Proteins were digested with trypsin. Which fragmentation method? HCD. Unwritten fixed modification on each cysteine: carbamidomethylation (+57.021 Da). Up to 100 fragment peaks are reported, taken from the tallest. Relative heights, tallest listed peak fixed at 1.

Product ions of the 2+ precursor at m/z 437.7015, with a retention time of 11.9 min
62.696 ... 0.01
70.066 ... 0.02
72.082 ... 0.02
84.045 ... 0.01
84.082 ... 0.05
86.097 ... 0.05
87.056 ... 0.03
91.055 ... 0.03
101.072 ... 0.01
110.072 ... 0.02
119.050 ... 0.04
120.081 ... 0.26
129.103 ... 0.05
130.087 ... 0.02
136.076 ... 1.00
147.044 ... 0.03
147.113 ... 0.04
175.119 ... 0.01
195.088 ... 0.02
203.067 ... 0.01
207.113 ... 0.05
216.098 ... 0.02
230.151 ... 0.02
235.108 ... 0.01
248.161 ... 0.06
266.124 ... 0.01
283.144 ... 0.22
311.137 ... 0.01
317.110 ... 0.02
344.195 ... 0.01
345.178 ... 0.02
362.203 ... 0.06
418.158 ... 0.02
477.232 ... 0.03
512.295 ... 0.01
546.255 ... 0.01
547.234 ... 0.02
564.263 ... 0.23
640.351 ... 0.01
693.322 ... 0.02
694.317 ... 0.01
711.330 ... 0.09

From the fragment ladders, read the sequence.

The precursor ion at m/z 437.7015 carries charge 2+, so its neutral mass is 873.388 Da.

y ions read from the C-terminal end; the starting point is water plus a proton (19.018):
y1 147.113: +128.095 = K
y2 248.161: +101.048 = T
y3 362.203: +114.042 = N
y4 477.232: +115.029 = D
y5 564.263: +87.031 = S
y6 711.330: +147.067 = F
Step from the last y ion to MH+: 163.07 = Y

The match is the peptide YFSDNTK. Its calculated mass is 873.387 Da.

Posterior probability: 99%
Fragment annotation: 136.076 (immonium Y) | 120.081 (immonium F) | 564.263 (y5) | 283.144 (a2) | 711.330 (y6) | 362.203 (y3) | 248.161 (y2) | 207.113 (int. FS-CO) | 129.103 (y1-H2O) | 84.082 (immonium K-NH3) | 147.113 (y1) | 87.056 (immonium N) | 477.232 (y4) | 216.098 (int. NT) | 130.087 (y1-NH3) | 418.158 (int. SDNT) | 317.110 (int. SDN) | 345.178 (y3-NH3) | 230.151 (y2-H2O) | 693.322 (y6-H2O) | 547.234 (y5-NH3) | 311.137 (b2) | 203.067 (int. SD) | 235.108 (int. FS) | 344.195 (y3-H2O) | 546.255 (y5-H2O)